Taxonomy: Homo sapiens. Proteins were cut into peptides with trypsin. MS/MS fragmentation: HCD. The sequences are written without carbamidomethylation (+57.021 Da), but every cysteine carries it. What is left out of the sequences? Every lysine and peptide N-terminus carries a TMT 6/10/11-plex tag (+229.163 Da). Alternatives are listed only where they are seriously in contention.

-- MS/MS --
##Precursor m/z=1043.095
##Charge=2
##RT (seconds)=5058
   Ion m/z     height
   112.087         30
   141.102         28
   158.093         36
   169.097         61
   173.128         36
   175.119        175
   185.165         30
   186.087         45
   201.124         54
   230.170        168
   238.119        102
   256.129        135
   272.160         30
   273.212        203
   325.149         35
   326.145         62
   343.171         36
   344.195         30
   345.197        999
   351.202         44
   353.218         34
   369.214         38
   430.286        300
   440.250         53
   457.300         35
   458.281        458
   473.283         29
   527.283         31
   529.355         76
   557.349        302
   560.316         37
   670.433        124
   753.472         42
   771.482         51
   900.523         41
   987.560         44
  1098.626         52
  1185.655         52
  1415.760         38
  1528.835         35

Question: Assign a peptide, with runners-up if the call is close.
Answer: DIVLTQ(deam)SPASLAVSLGQR
Confidence: confident

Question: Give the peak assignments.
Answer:
imm(R-NH3) 112.09
internal PA-CO 141.10
y1-NH3 158.09
internal PA 169.10
internal SL-CO 173.13
y1 175.12
internal GQ 186.09
internal SL 201.12
whole tag 230.17
internal SPA-H2O 238.12
internal SPA 256.13
internal ASL 272.16
y3-NH3 343.17
b1 345.20
internal PASL 369.21
a2 430.29
internal PASLA 440.25
b2 458.28
y4 473.28
a3 529.36
b3 557.35
y5 560.32
b4 670.43
b5-H2O 753.47
b5 771.48
b6 900.52
b7 987.56
y11 1098.63
y12 1185.66
y14 1415.76
y15 1528.84

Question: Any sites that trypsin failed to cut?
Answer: The peptide contains none.

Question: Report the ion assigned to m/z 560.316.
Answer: m/z 560.316, ion y5, the last 5 residues (SLGQR), charge 1+.

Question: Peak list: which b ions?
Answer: b1, b2, b3, b4, b5, b6 and b7.

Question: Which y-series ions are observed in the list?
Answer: y1, y4, y5, y11, y12, y14 and y15.